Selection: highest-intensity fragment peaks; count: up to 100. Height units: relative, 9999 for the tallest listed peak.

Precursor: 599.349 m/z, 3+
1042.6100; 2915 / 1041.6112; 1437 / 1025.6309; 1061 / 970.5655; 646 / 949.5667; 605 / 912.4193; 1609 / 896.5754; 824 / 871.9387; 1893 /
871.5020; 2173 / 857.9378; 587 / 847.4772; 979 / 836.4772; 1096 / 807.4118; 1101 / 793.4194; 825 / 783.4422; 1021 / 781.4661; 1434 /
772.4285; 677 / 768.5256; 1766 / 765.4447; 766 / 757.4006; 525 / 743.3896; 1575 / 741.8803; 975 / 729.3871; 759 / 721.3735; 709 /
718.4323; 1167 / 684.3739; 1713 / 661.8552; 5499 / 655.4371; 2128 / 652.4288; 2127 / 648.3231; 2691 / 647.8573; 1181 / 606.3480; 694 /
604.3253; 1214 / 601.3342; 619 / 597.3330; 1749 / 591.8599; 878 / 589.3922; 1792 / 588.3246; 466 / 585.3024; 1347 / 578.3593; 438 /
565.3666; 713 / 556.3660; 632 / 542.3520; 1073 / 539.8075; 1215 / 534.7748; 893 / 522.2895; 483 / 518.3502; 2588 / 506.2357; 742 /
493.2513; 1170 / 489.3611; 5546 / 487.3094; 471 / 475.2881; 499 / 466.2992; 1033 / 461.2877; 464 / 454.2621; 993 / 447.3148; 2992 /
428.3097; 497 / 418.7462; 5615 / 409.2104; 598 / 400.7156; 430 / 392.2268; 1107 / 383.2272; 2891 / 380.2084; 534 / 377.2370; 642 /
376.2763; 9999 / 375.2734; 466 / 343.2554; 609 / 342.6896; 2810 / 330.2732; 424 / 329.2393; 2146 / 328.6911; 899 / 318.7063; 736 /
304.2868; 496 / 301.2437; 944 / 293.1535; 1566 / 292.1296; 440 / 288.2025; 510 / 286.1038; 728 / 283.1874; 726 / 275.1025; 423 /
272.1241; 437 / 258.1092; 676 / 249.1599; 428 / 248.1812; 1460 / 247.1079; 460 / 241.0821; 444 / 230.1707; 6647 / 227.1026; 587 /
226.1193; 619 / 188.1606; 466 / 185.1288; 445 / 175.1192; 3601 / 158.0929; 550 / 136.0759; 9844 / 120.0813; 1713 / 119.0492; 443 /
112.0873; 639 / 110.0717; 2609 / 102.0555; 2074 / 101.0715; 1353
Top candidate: (tmt)-VHVAEALEEAAAK(tmt)
Est. probability: 0.99
Theoretical neutral mass: 1795.0245 Da
Organism: Rattus norvegicus
Assignments: imm E = 102.0555 | imm H = 110.0717 | tag ion = 230.1707 | AEA internal = 272.1241 | b3++ = 283.1874 | a1 = 301.2437 | b4++ = 318.7063 | b1 = 329.2393 | y1 = 376.2763 | b5++ = 383.2272 | b6++ = 418.7462 | y2 = 447.3148 | b2 = 466.2992 | b7++ = 475.2881 | y3 = 518.3502 | b8++ = 539.8075 | b3 = 565.3666 | y4 = 589.3922 | b9++ = 604.3253 | y5 = 718.4323 | b5 = 765.4447 | b6 = 836.4772 | y6 = 847.4772 | b7 = 949.5667
Probably mixed in: (tmt)-FTQDDK(tmt)EYQEYLK(tmt) (4+, m/z 599.33): y2 = 489.3611 | b3 = 606.3480 | y3 = 652.4288 | b4 = 721.3735 | y4 = 781.4661

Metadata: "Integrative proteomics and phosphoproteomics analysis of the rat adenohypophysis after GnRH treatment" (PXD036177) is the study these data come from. The sample was obtained from Rattus norvegicus. Experimental condition: material: adenohypophysis; multiplexed conditions: negative control and GnRH (gonadorelin) treated. Cleavage enzyme: trypsin. Spectra were recorded on Q Exactive HF using HCD fragmentation.